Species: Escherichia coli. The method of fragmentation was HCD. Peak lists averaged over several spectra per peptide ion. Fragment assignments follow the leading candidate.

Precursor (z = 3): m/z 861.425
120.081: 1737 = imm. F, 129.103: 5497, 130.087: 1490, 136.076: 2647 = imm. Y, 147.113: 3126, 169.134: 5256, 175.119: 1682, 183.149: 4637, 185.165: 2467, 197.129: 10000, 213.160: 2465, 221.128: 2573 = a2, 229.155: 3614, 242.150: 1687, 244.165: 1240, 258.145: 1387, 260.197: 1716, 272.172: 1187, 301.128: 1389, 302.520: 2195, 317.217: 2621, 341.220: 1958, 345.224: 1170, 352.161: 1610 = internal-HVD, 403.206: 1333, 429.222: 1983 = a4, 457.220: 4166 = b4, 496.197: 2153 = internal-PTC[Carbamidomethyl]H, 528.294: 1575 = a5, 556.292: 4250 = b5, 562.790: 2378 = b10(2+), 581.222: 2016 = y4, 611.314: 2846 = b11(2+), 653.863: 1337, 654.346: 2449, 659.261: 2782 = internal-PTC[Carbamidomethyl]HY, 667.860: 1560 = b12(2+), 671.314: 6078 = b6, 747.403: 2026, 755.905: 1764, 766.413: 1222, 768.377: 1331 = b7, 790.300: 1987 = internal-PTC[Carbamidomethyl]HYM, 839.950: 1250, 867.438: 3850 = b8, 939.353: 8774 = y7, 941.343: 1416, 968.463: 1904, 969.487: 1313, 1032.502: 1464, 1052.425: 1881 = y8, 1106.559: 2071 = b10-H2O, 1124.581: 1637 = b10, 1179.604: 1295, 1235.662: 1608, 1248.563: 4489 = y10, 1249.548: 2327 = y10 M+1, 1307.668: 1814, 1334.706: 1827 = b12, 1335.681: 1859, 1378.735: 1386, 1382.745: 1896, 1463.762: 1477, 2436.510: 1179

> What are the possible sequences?
TFAHVDPVKEPIPVIPTC[Carbamidomethyl]HYMM
Confidence in the match: 0.99